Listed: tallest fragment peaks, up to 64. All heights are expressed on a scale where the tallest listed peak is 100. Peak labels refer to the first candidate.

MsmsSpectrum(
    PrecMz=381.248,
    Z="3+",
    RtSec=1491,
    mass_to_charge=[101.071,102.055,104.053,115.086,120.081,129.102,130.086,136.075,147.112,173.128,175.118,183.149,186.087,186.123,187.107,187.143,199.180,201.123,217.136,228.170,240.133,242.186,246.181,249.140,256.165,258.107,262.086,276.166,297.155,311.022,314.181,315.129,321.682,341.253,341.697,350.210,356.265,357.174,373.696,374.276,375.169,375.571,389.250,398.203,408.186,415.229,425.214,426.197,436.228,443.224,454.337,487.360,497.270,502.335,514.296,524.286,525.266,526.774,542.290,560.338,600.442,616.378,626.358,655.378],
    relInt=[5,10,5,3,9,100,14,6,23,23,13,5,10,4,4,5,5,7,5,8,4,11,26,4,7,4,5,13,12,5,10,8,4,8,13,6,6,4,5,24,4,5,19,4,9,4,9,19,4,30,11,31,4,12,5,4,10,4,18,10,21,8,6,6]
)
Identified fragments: y(1) +K (147.112); y(2) +V (246.181); y(3) +K (374.276); y(4) +I (487.360); y(5) +L (600.442); b(2) +KG (186.123); b(3) +Q (314.181); b(4) +E (443.224); b(5) +V (542.290); b(6) +L (655.378); y(1)-H2O (129.102); y(1)-NH3 (130.086); y(2)-H2O (228.170); y(3)-H2O (356.265); b(3)-NH3 (297.155); b(4)-H2O (425.214); b(4)-NH3 (426.197); b(5)-H2O (524.286); b(5)-NH3 (525.266); a(4) (415.229); a(5) (514.296); parent-NH3^3+ (375.571); internal-GQE (315.129); internal-IKV (341.253); internal-QEV (357.174); internal-VLIK (454.337); immonium Q (101.071); immonium E (102.055)
Leading candidate: KGQEVLIKVK
Chance of being right: 99%
PTMs: none | Theoretical neutral mass: 1140.7230 Da | Cleavages seen: 8 of 9 | Source protein: Acyl-CoA dehydrogenase family member 11 (ACAD11, Q709F0) | Protein positions: 378-387 | Taxon: Homo sapiens | Neutral mass: 1140.722 Da

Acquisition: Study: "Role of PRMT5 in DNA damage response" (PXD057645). The sample was sourced from Homo sapiens. Proteins were digested with trypsin. Data were collected with HCD fragmentation on Orbitrap Exploris 240.